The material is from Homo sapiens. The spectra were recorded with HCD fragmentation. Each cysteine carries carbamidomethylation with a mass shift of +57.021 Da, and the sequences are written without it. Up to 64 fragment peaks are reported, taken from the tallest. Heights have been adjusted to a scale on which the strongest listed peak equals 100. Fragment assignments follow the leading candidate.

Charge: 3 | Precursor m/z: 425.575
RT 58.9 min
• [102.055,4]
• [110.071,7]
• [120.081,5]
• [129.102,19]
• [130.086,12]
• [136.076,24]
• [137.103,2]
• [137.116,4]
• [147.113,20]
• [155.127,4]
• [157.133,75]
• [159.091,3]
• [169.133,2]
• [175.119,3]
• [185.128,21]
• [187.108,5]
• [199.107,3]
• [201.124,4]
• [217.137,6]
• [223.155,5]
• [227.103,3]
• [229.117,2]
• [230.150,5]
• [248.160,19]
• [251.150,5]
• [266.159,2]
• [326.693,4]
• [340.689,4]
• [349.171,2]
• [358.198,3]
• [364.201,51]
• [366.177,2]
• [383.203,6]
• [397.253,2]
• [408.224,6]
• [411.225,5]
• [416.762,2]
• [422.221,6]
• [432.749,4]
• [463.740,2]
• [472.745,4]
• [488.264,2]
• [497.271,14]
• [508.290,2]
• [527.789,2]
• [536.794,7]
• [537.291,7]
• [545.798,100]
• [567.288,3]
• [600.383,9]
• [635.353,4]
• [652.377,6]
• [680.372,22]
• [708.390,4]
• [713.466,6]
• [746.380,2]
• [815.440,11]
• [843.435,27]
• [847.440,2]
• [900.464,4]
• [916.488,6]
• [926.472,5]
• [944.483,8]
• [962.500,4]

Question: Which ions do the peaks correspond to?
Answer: [(147.113, "y1 +K"), (248.160, "y2 +T"), (708.390, "y6"), (497.271, "y8^2 +ER"), (545.798, "y9^2 +P"), (364.201, "y9^3"), (185.128, "b2 +AL"), (411.225, "b4 +PE"), (432.749, "b8^2"), (129.102, "y1-H2O"), (130.086, "y1-NH3"), (230.150, "y2-H2O"), (488.264, "y8-H2O^2"), (536.794, "y9-H2O^2"), (157.133, "a2"), (199.107, "int(PE-CO)"), (201.124, "int(SL)"), (227.103, "int(PE)"), (383.203, "int(PER)"), (567.288, "int(PERPS)"), (680.372, "int(PERPSL)"), (102.055, "imm. E"), (136.076, "imm. Y"), (537.291, "y9-H2O^2 iso1")]

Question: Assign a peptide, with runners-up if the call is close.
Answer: {"ALPERPSLYTK": "near certain"}